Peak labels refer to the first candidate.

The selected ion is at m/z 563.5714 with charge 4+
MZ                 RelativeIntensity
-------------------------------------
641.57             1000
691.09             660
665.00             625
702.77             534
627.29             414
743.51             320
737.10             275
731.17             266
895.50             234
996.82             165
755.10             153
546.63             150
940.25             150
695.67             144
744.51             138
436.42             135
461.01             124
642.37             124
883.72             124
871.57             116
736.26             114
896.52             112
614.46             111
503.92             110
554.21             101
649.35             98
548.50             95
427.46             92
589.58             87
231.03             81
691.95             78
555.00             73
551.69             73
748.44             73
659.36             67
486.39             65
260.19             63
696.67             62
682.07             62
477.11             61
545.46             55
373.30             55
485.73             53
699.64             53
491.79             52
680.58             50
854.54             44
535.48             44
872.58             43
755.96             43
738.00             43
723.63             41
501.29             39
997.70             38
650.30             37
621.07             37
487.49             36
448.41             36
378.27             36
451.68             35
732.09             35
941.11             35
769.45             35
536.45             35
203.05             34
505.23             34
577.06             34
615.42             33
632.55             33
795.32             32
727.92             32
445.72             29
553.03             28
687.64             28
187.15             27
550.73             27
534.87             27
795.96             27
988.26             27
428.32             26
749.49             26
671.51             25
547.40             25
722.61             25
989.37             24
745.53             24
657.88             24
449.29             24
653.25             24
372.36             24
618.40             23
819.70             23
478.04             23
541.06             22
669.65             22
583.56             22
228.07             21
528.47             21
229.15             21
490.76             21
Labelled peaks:
y(2) 260.19
y(3) 373.30
y(7)++ 436.42
b(14)+++ 461.01
y(4) 486.39
b(5) 501.29
b(15)+++ 503.92
b(11)++ 548.50
b(17)+++ 589.58
y(5) 614.46
y(5) M+1 615.42
b(18)+++ 627.29
b(13)++ 641.57
b(19)+++ 665.00
b(14)++ 691.09
y(6) 743.51
y(6) M+1 744.51
b(15)++ 755.10
y(7) 871.57
y(7) M+1 872.58
b(17)++ 883.72
b(18)++ 940.25
b(19)++ 996.82
Top candidate: KGDTVKPGQAIGEVQEQLLIK
Estimated confidence: very high, 99%
Mods: none | Precursor mass error: -0.8 ppm | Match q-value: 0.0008 | Neutral mass: 2250.256 Da | Stretches of unproven order: K1-V5, K6-I11, G12-E13, I20-K21

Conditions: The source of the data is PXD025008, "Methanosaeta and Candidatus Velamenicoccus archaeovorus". Conditions of this sample: run type: fraction series; organism: Methanosaeta and Candidatus Velamenicoccus archaeovorus (enrichment culture); material: cells; medium: methanogenic medium with limonene as carbon source; fraction: gel slice 10. Cleavage enzyme: trypsin. Instrument used: LTQ Orbitrap Velos. Fragmentation used: CID. Low-resolution MS/MS; allow 0.5 m/z on fragment masses.